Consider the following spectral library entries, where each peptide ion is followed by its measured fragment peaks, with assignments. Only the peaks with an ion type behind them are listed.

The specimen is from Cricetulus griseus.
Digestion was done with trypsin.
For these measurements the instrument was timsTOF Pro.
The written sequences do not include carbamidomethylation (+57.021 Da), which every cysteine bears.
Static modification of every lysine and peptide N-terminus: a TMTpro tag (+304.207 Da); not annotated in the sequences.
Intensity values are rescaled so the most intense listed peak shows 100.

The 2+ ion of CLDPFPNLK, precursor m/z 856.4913
120.082	2	imm(F)
451.320	2	y1
465.244	2	b1
564.403	1	y2
578.329	1	b2
693.353	14	b3
775.496	11	y4
909.482	1	a5
937.476	5	b5
1019.621	10	y6
1711.966	100	precursor
P(correct): 0.99

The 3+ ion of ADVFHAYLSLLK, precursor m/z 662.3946
110.072	94	imm(H)
120.082	56	imm(F)
451.318	14	y1
491.278	23	b2
562.345	2	a3
564.399	11	y2
590.346	37	b3
677.481	2	y3
709.421	9	a4
737.414	100	b4
764.515	15	y4
856.451	3	b5-H2O
877.613	2	y5
945.505	14	b6
1040.663	3	y6
1221.653	2	b8
P(correct): 0.99

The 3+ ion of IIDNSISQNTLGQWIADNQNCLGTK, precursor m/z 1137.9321
159.093	30	imm(W)
215.140	2	int. TL
243.108	3	int. QN
371.210	12	int. WIA
451.319	12	y1
531.382	5	b2
552.367	14	y2
562.809	3	y7^2
609.387	42	y3
646.409	8	b3
703.852	4	y10-H2O^2
722.471	29	y4
760.445	10	b4
847.485	5	b5
853.432	3	y12-H2O^2
864.498	2	y5-H2O
882.504	21	y5
942.562	3	b6-H2O
954.981	3	y14^2
960.568	44	b6
996.547	17	y6
1047.593	8	b7
1110.555	4	y17-NH3^2
1124.605	5	y7
1175.653	11	b8
1238.650	11	y8
1289.701	7	b9
1353.672	4	y9
1372.734	34	b10-H2O
1390.743	51	b10
1424.713	32	y10
1485.826	38	b11-H2O
1486.796	8	b11-NH3
1503.829	24	b11
1537.784	16	y11
1560.850	14	b12
1670.889	8	b13-H2O
1671.892	17	b13-NH3
1723.871	27	y12
1851.932	14	y13
1874.990	100	b14
1908.955	35	y14
1971.060	14	b15-NH3
1988.080	19	b15
2059.117	14	b16
2123.073	5	y16
2237.127	6	y17
2365.193	5	y18
2452.221	9	y19
2652.320	2	y21
2672.328	3	b21-H2O
P(correct): 0.99

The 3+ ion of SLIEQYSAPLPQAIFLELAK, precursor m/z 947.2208
120.082	25	imm(F)
136.077	62	imm(Y)
183.149	29	int. PL-CO
185.130	8	int. AI
198.124	23	int. PQ-CO
211.145	10	int. PL
226.119	71	int. PQ
297.155	28	int. PQA
392.244	3	b1
410.240	23	int. LPQA
436.257	9	int. PLPQ
451.319	56	y1
505.327	11	b2
507.290	18	int. PLPQA
522.355	84	y2
557.307	13	int. PQAIF
618.411	38	b3
620.376	16	int. PLPQAI
635.439	58	y3
670.390	14	int. PQAIFL
746.471	6	y4-H2O
747.456	48	b4
764.481	82	y4
875.515	62	b5
877.564	50	y5
1010.585	6	a6
1024.634	67	y6
1038.575	50	b6
1107.605	30	b7-H2O
1125.608	40	b7
1137.724	22	y7
1168.655	6	a8
1178.638	73	b8-H2O
1196.647	100	b8
1208.757	13	y8
1293.708	12	b9
1406.788	52	b10
1415.839	6	y10-H2O
1416.825	4	y10-NH3
1433.866	67	y10
1631.902	11	b12
1644.007	16	y12
1684.899	6	b13-H2O
1702.927	83	b13
1715.044	7	y13
1816.021	25	b14
1963.081	13	b15
P(correct): 0.99

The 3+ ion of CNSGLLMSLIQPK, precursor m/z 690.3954
305.211	3	whole tag
330.211	2	y3-NH3^2
437.247	6	a1
451.321	22	y1
548.372	78	y2
579.286	8	b2
658.418	6	y3-H2O
659.403	21	y3-NH3
666.314	4	b3
676.429	11	y3
706.320	6	b4-NH3
723.339	74	b4
808.431	16	a5
836.423	100	b5
902.599	4	y5
949.510	49	b6
1080.537	5	b7
1149.565	14	b8-H2O
1167.585	8	b8
P(correct): 0.99